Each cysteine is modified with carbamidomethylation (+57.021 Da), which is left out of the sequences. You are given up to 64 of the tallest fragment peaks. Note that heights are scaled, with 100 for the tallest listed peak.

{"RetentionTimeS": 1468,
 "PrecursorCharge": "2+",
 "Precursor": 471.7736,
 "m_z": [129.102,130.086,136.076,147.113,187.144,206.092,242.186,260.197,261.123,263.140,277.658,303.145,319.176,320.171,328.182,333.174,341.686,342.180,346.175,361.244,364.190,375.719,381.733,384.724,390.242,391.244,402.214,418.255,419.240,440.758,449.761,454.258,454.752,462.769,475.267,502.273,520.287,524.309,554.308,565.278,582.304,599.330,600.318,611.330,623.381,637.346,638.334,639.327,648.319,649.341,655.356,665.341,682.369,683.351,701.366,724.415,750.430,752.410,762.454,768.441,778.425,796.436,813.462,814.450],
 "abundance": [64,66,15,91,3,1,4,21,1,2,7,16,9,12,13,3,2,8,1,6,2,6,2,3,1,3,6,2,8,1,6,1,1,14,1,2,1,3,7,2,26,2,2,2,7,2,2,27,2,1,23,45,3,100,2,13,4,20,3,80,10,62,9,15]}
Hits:
#1 YRVYTLK - firm
Mods: none
Elemental formula: C45H71N11O11
Share of listed intensity explained: 81%
Backbone bonds with an ion: 6 of 6
Stretches of unproven order: none
Fragment annotation: y1-H2O = 129.10, y1-NH3 = 130.09, Y immonium = 136.08, y1 = 147.11, y2-H2O = 242.19, y2 = 260.20, internal-VY = 263.14, b2-NH3 = 303.15, b2 = 320.17, b5-H2O²⁺ = 333.17, b5²⁺ = 342.18, internal-VYT-H2O = 346.18, y3 = 361.24, internal-VYT = 364.19, y6-NH3²⁺ = 381.73, y6²⁺ = 390.24, a3 = 391.24, b3-NH3 = 402.21, b3 = 419.24, parent-H2O²⁺ = 462.77, internal-RVYT = 520.29, y4 = 524.31, a4 = 554.31, b4-NH3 = 565.28, b4 = 582.30, y5 = 623.38, a5 = 655.36, b5-H2O = 665.34, b5 = 683.35, y6-NH3 = 762.45, a6 = 768.44, b6-H2O = 778.43, b6 = 796.44

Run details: Recorded for this sample: run type: standard. These are HCD spectra. No biological sample was used; the peptides were synthesised.